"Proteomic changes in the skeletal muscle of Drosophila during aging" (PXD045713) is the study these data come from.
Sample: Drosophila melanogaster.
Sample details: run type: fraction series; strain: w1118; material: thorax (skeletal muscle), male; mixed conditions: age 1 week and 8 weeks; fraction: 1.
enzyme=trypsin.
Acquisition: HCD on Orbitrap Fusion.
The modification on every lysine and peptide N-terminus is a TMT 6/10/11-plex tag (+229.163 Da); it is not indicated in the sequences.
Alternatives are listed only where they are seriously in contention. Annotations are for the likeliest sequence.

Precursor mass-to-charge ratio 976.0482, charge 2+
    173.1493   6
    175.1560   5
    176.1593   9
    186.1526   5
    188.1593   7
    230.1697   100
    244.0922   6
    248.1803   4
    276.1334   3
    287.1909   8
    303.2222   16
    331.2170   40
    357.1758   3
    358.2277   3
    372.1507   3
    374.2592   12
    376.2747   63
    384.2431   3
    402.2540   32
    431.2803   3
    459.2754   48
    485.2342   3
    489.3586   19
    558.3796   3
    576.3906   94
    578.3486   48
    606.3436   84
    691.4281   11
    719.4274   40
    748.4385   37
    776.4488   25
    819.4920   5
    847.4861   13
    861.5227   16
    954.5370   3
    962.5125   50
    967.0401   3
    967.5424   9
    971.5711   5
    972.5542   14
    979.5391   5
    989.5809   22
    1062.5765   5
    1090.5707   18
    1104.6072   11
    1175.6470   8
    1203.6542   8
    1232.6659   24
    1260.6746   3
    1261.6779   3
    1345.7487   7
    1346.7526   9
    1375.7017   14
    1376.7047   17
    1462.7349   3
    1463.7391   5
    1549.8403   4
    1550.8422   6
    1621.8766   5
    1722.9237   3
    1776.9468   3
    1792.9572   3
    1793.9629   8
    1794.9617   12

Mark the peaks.
y1 +K at 376.27 | y2 +L at 489.36 | y3 +S at 576.39 | y5 +GD at 748.44 | y6 +L at 861.52 | y7 +Q at 989.58 | y8 +D at 1104.61 | y9 +A at 1175.65 | y10 +G at 1232.67 | y11 +I at 1345.75 | y13 +GF at 1549.84 | b1 +T at 331.22 | b2 +A at 402.25 | b3 +G at 459.28 | b4 +F at 606.34 | b5 +I at 719.43 | b6 +G at 776.45 | b7 +A at 847.49 | b8 +D at 962.51 | b9 +Q at 1090.57 | b10 +L at 1203.65 | b11 +G at 1260.67 | b12 +D at 1375.70 | b13 +S at 1462.73 | y3-18 at 558.38 | y7-18 at 971.57 | y7-17 at 972.55 | b2-18 at 384.24 | a1 at 303.22 | a2 at 374.26 | a3 at 431.28 | a4 at 578.35 | a5 at 691.43 | a7 at 819.49 | a9 at 1062.58 | p-18^2 at 967.04 | p-17^2 at 967.54 | int(DQ) at 244.09 | int(AGF) at 276.13 | int(DQL) at 357.18 | int(GADQ) at 372.15 | tag ion at 230.17 | b11 isotope at 1261.68 | y11 isotope at 1346.75 | b12 isotope at 1376.70 | b13 isotope at 1463.74 | y13 isotope at 1550.84

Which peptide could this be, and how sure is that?
TAGFIGADQLGDSLK
P(correct): 0.99

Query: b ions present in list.
b1, b2, b3, b4, b5, b6, b7, b8, b9, b10, b11, b12 and b13.